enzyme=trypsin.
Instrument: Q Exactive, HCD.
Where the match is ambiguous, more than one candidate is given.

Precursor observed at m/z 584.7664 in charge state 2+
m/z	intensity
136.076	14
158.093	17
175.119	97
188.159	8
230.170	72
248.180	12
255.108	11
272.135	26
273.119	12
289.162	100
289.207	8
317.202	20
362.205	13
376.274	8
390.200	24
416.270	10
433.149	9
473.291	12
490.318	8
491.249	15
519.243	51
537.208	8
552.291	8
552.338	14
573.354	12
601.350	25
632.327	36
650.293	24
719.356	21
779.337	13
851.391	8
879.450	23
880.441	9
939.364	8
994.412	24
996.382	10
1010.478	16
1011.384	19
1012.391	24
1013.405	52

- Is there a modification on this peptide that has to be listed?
  Yes, it has a TMT 6/10/11-plex tag on the N-terminus, carbamidomethylation on C1 and carbamidomethylation on C5.

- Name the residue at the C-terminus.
  Arginine [R].

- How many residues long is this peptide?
  A total of 7 residues.

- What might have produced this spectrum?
  [+229.1629]-C[+57.0215]ELSC[+57.0215]DR
Est. probability: 99%

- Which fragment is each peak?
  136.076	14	?
158.093	17	y1-NH3
175.119	97	y1
188.159	8	?
230.170	72	cleaved tag
248.180	12	?
255.108	11	?
272.135	26	y2-H2O
273.119	12	y2-NH3
289.162	100	?
289.207	8	?
317.202	20	?
362.205	13	a1
376.274	8	?
390.200	24	b1
416.270	10	?
433.149	9	y3-NH3
473.291	12	?
490.318	8	?
491.249	15	a2
519.243	51	b2
537.208	8	y4
552.291	8	?
552.338	14	?
573.354	12	?
601.350	25	?
632.327	36	b3
650.293	24	y5
719.356	21	b4
779.337	13	y6
851.391	8	?
879.450	23	?
880.441	9	?
939.364	8	?
994.412	24	b6
996.382	10	?
1010.478	16	?
1011.384	19	?
1012.391	24	?
1013.405	52	?